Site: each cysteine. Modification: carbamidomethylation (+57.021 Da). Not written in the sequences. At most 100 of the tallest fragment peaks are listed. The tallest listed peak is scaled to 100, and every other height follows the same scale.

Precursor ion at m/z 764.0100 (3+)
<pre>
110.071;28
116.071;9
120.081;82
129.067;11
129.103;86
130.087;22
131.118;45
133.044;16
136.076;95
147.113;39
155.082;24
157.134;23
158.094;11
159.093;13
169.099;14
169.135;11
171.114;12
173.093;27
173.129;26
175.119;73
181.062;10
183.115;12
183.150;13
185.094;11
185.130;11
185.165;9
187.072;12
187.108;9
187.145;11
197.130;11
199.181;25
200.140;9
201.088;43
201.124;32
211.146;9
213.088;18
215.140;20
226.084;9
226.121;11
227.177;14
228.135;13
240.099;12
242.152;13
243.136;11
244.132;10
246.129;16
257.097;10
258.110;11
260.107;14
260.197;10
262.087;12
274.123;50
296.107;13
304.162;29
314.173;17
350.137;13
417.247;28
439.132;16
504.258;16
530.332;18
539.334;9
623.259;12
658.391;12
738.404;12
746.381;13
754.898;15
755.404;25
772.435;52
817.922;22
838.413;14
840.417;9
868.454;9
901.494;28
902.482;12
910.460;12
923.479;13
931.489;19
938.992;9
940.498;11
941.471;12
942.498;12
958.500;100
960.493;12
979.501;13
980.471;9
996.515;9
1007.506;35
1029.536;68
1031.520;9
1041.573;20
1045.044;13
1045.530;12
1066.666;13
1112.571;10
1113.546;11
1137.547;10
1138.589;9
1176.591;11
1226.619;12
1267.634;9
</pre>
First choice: LCYDAFTENM[Oxidation]AGENQLLER (confident, 99%)
Modified residues: oxidation on M10; Chemical formula: C96H148N26O35S2; Calculated mass: 2289.0042 Da; Precursor error: +1.7 ppm; Explained intensity: 38%; Cleavages seen: 9 of 18; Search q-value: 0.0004; Order taken from the database: L1-C2, Y3-M10, G12-E13
Peaks accounted for:
* 120.081 = immonium F
* 133.044 = immonium C(cam)
* 136.076 = immonium Y
* 158.094 = y1-NH3
* 175.119 = y1
* 240.099 = AGE-H2O internal
* 246.129 = a2
* 258.110 = AGE internal
* 274.123 = b2
* 304.162 = y2
* 350.137 = YDA internal
* 417.247 = y3
* 439.132 = CYD internal
* 530.332 = y4
* 658.391 = y5
* 755.404 = y6-NH3
* 772.435 = y6
* 941.471 = y8-NH3
* 958.500 = y8
* 1029.536 = y9
* 1112.571 = y10-CH4SO
* 1226.619 = y11-CH4SO

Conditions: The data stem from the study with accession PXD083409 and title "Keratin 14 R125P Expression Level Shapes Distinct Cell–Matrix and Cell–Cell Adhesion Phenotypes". The sample was taken from Homo sapiens. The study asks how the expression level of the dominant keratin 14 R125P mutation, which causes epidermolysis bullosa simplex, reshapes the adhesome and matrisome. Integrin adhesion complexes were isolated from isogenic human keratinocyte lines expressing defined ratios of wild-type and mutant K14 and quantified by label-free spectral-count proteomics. The digest was prepared with trypsin. What were the spectra measured on? Q Exactive HF.